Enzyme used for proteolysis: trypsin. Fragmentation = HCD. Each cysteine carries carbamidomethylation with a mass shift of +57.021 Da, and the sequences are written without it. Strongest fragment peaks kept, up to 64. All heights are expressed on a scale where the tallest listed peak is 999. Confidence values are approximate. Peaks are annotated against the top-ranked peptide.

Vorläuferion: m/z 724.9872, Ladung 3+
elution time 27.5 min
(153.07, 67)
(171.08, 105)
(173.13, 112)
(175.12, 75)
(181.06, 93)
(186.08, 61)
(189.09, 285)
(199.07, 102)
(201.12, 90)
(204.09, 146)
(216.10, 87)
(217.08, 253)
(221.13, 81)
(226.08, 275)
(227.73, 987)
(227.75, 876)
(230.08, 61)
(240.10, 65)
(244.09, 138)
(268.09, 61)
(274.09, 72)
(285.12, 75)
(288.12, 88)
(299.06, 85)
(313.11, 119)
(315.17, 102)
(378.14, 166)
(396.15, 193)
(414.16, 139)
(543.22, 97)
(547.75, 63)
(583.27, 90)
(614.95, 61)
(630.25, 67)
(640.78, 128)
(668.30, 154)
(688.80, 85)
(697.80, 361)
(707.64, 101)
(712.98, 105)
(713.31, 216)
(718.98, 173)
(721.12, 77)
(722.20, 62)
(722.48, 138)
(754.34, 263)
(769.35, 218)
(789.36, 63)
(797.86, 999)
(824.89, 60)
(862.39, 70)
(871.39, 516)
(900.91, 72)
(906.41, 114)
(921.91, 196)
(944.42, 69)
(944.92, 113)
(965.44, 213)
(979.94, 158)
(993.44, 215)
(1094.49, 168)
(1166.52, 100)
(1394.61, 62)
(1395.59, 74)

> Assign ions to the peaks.
y_1: 175.12
y_6: 668.30
y_7: 769.35
y_8: 906.41
y_9: 993.44
y_10: 1094.49
y_10 2+: 547.75
y_11 2+: 583.27
y_12 2+: 640.78
y_13: 1394.61
y_13 2+: 697.80
y_14 2+: 754.34
y_15 2+: 797.86
y_16 2+: 871.39
y_17 2+: 921.91
y_17 3+: 614.95
y_18 2+: 965.44
b_2: 244.09
y_13-H2O 2+: 688.80
y_16-H2O 2+: 862.39
b_2-H2O: 226.08
b_3-H2O: 313.11
b_4-H2O: 414.16
a_2: 216.10
prec-H2O 3+: 718.98
internal-ST-H2O: 171.08
internal-SI-CO: 173.13
internal-ST: 189.09
internal-SI: 201.12
internal-ND: 230.08
internal-DAT: 288.12
internal-SIN: 315.17

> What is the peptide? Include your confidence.
ENSTFSINDATSHTSTMSSR
Confidence: very strong